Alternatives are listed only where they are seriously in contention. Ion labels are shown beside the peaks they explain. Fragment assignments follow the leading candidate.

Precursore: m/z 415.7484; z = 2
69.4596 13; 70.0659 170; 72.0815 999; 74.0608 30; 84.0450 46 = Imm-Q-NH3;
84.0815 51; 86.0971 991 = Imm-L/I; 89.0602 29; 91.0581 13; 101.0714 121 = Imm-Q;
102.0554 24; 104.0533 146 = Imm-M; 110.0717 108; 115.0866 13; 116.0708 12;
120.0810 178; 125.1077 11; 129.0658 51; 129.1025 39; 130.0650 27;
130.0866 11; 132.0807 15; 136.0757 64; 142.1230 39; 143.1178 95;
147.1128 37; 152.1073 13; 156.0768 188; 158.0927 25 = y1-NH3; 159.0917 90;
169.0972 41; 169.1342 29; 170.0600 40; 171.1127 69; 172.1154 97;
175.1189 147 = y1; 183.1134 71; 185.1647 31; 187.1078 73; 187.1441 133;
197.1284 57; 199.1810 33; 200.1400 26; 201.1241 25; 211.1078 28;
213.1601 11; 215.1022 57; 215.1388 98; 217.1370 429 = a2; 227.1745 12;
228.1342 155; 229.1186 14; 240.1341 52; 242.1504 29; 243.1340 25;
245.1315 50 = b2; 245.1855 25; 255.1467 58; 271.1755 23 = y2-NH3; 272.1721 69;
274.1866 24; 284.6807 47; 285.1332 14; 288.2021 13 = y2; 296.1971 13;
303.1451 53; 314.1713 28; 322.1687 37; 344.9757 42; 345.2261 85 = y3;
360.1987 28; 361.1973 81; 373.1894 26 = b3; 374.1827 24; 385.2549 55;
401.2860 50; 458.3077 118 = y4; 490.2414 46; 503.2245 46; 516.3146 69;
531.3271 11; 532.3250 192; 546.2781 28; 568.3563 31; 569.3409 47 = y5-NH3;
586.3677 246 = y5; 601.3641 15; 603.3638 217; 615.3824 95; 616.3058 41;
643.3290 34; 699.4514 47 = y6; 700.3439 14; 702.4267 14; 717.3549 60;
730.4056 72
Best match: MIQIGIR (confident)
Molecular formula: C36H67N11O9S
Source protein: Agmatinase (speB, A0ABX6EIS2)
Protein positions: 166-172
Precursor neutral mass: 829.482 Da
Order not fixed by the main ion series: none

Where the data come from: Taxon: Methylocystis hydrogenophila. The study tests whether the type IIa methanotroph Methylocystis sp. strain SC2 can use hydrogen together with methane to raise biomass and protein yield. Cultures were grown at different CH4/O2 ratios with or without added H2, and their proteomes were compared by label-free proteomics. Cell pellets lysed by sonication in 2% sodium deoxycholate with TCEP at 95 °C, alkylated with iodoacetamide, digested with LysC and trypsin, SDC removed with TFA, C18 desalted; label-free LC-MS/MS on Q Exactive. The sample: strain: SC2; material: cells. The peptides come from proteins digested with trypsin. Spectra from Q Exactive.